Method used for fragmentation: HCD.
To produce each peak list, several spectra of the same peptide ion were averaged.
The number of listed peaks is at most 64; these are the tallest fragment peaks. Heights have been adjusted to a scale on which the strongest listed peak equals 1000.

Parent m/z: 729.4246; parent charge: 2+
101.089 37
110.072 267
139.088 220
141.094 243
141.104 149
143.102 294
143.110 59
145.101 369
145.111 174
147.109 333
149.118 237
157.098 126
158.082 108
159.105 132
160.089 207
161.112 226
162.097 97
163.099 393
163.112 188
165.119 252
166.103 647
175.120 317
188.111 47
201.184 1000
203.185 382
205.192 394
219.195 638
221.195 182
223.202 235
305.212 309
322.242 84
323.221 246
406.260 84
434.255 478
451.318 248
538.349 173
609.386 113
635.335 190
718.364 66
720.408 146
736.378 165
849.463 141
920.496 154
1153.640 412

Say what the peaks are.
305.21 is intact tag, 406.26 is a1, 434.26 is b1, 451.32 is y1, 538.35 is y2, 609.39 is y3, 635.34 is b3, 718.36 is b4-H2O, 736.38 is b4, 849.46 is b5, 920.50 is b6

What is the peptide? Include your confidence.
[iTRAQ8plex]-ESNTLASK[iTRAQ8plex]
How sure: 99%

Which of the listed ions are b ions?
b1, b3, b4, b5 and b6.